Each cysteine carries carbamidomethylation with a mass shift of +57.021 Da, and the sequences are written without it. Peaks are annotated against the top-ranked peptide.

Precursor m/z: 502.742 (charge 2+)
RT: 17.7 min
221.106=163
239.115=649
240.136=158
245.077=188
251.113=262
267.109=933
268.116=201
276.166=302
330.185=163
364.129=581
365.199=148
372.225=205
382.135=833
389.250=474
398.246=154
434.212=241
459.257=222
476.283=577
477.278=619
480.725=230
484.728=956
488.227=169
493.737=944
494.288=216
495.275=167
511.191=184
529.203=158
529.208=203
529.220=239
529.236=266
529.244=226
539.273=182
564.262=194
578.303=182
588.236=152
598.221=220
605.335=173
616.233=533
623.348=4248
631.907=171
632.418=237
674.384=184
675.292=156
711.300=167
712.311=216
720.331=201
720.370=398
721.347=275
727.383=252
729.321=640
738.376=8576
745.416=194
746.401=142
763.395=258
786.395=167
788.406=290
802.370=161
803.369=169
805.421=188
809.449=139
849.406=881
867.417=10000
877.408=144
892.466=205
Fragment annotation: y7 (867.42); y6 (738.38); y5 (623.35); prec-H2O²⁺ (493.74); b2 (267.11); y7-H2O (849.41); b3 (382.14); a2 (239.12); b6 (729.32); b3-H2O (364.13); y4 (476.28); b5 (616.23); y3 (389.25); y6-H2O (720.37); y2 (276.17); y6-NH3 (721.35); y7²⁺ (434.21); y4-NH3 (459.26); b5-H2O (598.22); y3-NH3 (372.23); ED internal (245.08); b4-H2O (511.19); y5-H2O (605.34); b6-H2O (711.30); b4 (529.20); a5 (588.24)
Call: HEDFSLTR, 0.99
Formula: C43H65N13O15
Bond coverage: 6 of 7
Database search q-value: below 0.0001
Observed mass: 1003.469 Da

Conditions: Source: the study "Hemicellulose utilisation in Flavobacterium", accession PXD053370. The analysed material came from Flavobacterium sp. F52. Recorded for this sample: strain: DSM2064 (UW101); material: whole cells; medium: minimal A medium with xyloglucan. The peptides come from proteins digested with trypsin. Spectra were acquired on Orbitrap Fusion.